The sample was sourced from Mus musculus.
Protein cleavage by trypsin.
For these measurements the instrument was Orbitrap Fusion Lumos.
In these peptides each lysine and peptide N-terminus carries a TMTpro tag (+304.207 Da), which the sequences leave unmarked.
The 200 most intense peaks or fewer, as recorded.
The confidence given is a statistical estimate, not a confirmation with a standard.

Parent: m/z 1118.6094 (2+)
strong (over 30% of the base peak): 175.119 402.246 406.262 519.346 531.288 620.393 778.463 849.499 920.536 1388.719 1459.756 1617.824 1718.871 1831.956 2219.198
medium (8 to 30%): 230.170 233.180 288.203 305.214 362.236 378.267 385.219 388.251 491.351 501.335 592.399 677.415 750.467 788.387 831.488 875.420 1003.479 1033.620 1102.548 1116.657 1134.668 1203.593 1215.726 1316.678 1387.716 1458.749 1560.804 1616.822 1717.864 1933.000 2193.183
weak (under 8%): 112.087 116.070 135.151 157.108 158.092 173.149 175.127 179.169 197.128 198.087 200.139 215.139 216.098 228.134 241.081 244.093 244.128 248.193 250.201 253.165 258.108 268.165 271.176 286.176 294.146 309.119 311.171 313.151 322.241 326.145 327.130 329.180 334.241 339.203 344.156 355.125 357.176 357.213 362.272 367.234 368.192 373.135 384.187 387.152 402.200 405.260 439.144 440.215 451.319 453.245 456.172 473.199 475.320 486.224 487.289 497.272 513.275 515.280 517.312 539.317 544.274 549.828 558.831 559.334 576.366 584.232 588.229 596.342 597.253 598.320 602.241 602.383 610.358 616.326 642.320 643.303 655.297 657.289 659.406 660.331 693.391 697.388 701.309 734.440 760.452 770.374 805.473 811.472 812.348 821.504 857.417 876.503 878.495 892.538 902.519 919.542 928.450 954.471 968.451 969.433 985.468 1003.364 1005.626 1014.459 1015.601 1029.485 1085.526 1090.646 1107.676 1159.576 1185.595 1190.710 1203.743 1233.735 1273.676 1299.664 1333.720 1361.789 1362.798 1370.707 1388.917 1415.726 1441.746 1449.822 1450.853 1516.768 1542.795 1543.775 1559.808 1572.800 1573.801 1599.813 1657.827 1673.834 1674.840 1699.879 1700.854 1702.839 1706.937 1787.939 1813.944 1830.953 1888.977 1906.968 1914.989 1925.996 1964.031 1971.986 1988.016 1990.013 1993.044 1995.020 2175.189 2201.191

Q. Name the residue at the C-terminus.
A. Residue: arginine (R).

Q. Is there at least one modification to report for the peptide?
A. Negative.

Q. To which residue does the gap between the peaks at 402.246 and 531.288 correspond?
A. The two peaks differ by 129.042; this matches glutamate (E), residue mass 129.043.

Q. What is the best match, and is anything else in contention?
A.
1) TLTGTAALTVQSQEENLR (prob. 99%)

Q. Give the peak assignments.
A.
Imm-R-NH3	112.087
reporter ion	135.151
y1-H2O+	157.108
y1-NH3+	158.092
y1+	175.119
internal LT-H2O	197.128
internal QS-H2O	198.087
internal VQ-CO	200.139
internal LT	215.139
internal QS	216.098
internal VQ	228.134
internal EN	244.093
internal TAA	244.128
internal QE	258.108
internal ALT-H2O	268.165
y2-NH3+	271.176
internal ALT	286.176
y2+	288.203
cleaved tag	305.214
internal TVQ-H2O	311.171
internal QSQ-H2O	326.145
internal TVQ	329.180
internal QSQ	344.156
internal EEN-H2O	355.125
internal ENL	357.176
internal TAAL	357.213
internal EEN	373.135
a1+	378.267
y3-NH3+	385.219
internal QEE	387.152
y3+	402.246
b1+	406.262
internal QSQE	473.199
a2+	491.351
b2-H2O+	501.335
y4-H2O+	513.275
b2+	519.346
y4+	531.288
a3+	592.399
b3-H2O+	602.383
b3+	620.393
y5-H2O+	642.320
y5-NH3+	643.303
b4-H2O+	659.406
y5+	660.331
b4+	677.415
a5+	750.467
b5-H2O+	760.452
y6-H2O+	770.374
b5+	778.463
y6+	788.387
a6+	821.504
b6-H2O+	831.488
b6+	849.499
y7-H2O+	857.417
y7+	875.420
a7+	892.538
b7-H2O+	902.519
b7+	920.536
y8-H2O+	985.468
y8+	1003.479
a8+	1005.626
b8-H2O+	1015.601
b8+	1033.620
y9-NH3+	1085.526
y9+	1102.548
b9-H2O+	1116.657
b9+	1134.668
y10-H2O+	1185.595
y10+	1203.593
b10-H2O+	1215.726
b10+	1233.735
y11-NH3+	1299.664
y11+	1316.678
b11+	1361.789
y12+	1387.716
y13+	1458.749
y14+	1559.808
y15+	1616.822
y16-NH3+	1700.854
y16+	1717.864
y17+	1830.953

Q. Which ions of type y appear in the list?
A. y1, y2, y3, y4, y5, y6, y7, y8, y9, y10, y11, y12, y13, y14, y15, y16 and y17.

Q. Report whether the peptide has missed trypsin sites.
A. None present.